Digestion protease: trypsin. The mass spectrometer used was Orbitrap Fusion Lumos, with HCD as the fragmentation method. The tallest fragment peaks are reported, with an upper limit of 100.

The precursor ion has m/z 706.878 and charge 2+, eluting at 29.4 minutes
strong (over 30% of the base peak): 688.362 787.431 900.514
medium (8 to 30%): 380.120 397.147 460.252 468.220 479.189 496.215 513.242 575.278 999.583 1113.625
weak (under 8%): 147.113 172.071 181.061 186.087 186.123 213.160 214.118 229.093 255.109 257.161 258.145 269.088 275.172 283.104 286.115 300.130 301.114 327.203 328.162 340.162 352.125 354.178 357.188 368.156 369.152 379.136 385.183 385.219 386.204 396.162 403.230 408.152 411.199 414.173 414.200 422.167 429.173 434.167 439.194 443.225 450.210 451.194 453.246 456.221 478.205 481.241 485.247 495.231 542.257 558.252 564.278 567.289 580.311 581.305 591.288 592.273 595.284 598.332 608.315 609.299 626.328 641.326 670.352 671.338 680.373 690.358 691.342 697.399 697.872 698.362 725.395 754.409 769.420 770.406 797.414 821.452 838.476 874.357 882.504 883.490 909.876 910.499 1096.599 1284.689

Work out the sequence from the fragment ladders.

The precursor is at m/z 706.878, its charge is 2+, and its neutral mass is 1411.741 Da.

y ladder (C-terminus first), start = water + proton (19.018):
y1 147.113: +128.095 = K
y2 275.172: +128.059 = Q
y3 403.230: +128.058 = Q
y4 460.252: +57.022 = G
y5 575.278: +115.026 = D
y6 688.362: +113.084 = L/I
y7 787.431: +99.069 = V
y8 900.514: +113.083 = L/I
y9 999.583: +99.069 = V
y10 1113.625: +114.042 = N
y12 1284.689: +171.064 = a gap, perhaps G + N
Remainder from the last y ion to MH+: 128.06 = a gap, perhaps Q, or A + G

Stepping through the b ions from the N-terminus, beginning from a proton (1.007):
b? 186.087: +185.080 = a gap, perhaps A + N, or G + Q
b? 300.130: +114.043 = N
b? 414.173: +114.043 = N
b? 513.242: +99.069 = V
b? 626.328: +113.086 = L/I
b? 725.395: +99.067 = V
b? 838.476: +113.081 = L/I

b 186.087 plus y 1284.689 differs from the neutral mass plus two protons by 57.02 = G

These singly charged ions give only part of the sequence: <gap 128.06>GNNVLVLDGQQK. I and L are not distinguished.

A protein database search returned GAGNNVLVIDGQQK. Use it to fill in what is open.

Gap 128.06 -> GA (128.059)
Its calculated mass is 1411.742 Da, and the precursor gives 1411.741.

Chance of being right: 99%
Annotation:
147.11  y1
275.17  y2
403.23  y3
460.25  y4
575.28  y5
688.36  y6
787.43  y7
900.51  y8
999.58  y9
1113.63  y10
1284.69  y12
186.09  b3
300.13  b4
414.17  b5
513.24  b6
626.33  b7
725.40  b8
838.48  b9
257.16  y2-H2O
258.15  y2-NH3
385.22  y3-H2O
386.20  y3-NH3
443.23  y4-NH3
558.25  y5-NH3
670.35  y6-H2O
671.34  y6-NH3
769.42  y7-H2O
770.41  y7-NH3
882.50  y8-H2O
883.49  y8-NH3
1096.60  y10-NH3
283.10  b4-NH3
396.16  b5-H2O
397.15  b5-NH3
495.23  b6-H2O
496.22  b6-NH3
608.32  b7-H2O
609.30  b7-NH3
821.45  b9-NH3
485.25  a6
598.33  a7
697.40  a8
697.87  p-H2O++
698.36  p-NH3++
172.07  internal-GN
186.12  internal-NV-CO
213.16  internal-VL
214.12  internal-NV
229.09  internal-NN
286.12  internal-GNN
301.11  internal-DGQ
327.20  internal-NVL
328.16  internal-NNV
385.18  internal-GNNV
414.20  internal-IDGQ
429.17  internal-DGQQ